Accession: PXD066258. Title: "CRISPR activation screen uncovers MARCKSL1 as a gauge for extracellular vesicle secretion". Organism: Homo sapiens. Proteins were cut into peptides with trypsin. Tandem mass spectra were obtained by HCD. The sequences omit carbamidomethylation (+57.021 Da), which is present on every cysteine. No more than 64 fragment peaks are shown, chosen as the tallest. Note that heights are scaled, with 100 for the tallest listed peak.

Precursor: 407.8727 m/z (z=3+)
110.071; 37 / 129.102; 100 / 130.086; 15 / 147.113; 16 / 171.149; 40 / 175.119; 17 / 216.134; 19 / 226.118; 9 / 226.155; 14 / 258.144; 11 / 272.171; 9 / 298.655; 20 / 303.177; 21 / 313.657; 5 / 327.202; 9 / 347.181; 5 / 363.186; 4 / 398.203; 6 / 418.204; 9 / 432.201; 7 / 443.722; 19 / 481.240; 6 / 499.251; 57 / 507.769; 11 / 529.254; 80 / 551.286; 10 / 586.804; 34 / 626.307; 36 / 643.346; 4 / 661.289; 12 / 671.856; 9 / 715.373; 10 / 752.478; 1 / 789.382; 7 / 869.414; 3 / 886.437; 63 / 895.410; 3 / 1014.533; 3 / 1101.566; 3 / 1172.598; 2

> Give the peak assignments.
y1 +R at 175.119, y2 +P at 272.171, y3 +C at 432.201, y4 +P at 529.254, y5 +P at 626.307, y5++ at 313.657, y8 +N[Deamidated]GP at 895.410, b3 +TPK at 327.202, b5 +N[Deamidated]G at 499.251, b6++ +P at 298.655, b7++ +P at 347.181, b5-H2O at 481.240, internal PKN[Deamidated]G at 398.203

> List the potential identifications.
1. TPKN[Deamidated]GPPPCPR | 0.98

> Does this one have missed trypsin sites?
1 (after K3).

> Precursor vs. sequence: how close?
Theoretical m/z = 407.8730, thus error = -0.8 ppm.

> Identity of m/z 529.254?
The ion y4 gives the peak at m/z 529.254; it corresponds to the last 4 residues (PCPR), charge 1+.